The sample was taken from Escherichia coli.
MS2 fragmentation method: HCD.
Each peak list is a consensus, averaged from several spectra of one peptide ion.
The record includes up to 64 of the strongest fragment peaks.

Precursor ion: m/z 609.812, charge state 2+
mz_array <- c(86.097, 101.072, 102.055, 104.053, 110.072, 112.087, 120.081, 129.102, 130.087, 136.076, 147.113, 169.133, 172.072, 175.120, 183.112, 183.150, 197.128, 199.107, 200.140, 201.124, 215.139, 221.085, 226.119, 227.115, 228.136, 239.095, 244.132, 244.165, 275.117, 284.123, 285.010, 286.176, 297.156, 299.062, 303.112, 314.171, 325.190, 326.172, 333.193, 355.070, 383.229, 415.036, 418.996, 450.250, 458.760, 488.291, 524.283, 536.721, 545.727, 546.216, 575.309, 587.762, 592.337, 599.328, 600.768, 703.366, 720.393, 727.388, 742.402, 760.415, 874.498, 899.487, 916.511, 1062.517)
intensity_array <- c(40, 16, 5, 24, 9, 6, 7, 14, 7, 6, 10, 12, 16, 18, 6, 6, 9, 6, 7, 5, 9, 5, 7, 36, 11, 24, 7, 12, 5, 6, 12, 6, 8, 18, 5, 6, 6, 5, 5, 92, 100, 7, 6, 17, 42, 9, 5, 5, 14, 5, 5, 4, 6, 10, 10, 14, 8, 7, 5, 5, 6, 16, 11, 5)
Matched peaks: 175.120 y1 +R, 592.337 y5, 720.393 y7 +GA, 916.511 y9 +PV, 458.760 y9^2+, 524.283 y10^2+ +M, 172.072 b3 +GGG, 303.112 b4 +M, 575.309 y5-NH3, 703.366 y7-NH3, 899.487 y9-NH3, 450.250 y9-NH3^2+, 275.117 a4, 228.136 internal VGA, 325.190 internal PVGA, 104.053 M immonium, 112.087 R-NH3 immonium, 120.081 F immonium
What it could be:
  GGGMPVGAFGGRR [0.90]
Mods: none
Molecular formula: C51H83N19O14S
Monoisotopic mass: 1217.6088 Da
Share of listed intensity explained: 27%
Bond coverage: 5 of 12
Taxon: Escherichia coli
Order not fixed by the main ion series: P5-V6, G7-A8, F9-R12